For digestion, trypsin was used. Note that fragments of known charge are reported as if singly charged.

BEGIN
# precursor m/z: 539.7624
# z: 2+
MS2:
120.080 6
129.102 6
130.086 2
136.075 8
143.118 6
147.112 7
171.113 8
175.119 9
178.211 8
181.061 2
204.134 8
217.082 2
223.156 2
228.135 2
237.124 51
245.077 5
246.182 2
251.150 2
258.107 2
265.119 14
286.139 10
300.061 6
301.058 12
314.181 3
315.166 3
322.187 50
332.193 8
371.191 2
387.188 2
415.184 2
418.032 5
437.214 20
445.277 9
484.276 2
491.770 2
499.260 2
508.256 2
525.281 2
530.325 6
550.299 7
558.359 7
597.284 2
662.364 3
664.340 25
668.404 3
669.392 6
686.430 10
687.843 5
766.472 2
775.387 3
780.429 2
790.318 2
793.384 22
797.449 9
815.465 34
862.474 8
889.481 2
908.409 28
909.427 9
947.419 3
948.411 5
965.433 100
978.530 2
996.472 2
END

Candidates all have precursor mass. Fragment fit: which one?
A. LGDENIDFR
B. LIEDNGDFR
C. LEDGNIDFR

A, sequence LGDENIDFR. b and y ions with a match: 11 for A, 4 for B and 7 for C.

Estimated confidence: 0.99
Assignments:
120.080: imm(F)
143.118: a2
171.113: b2
175.119: y1
217.082: internal DE-28
228.135: internal NI
245.077: internal DE
286.139: b3
322.187: y2
387.188: a4
415.184: b4
437.214: y3
550.299: y4
664.340: y5
793.384: y6
908.409: y7
947.419: y8-18
948.411: y8-17
965.433: y8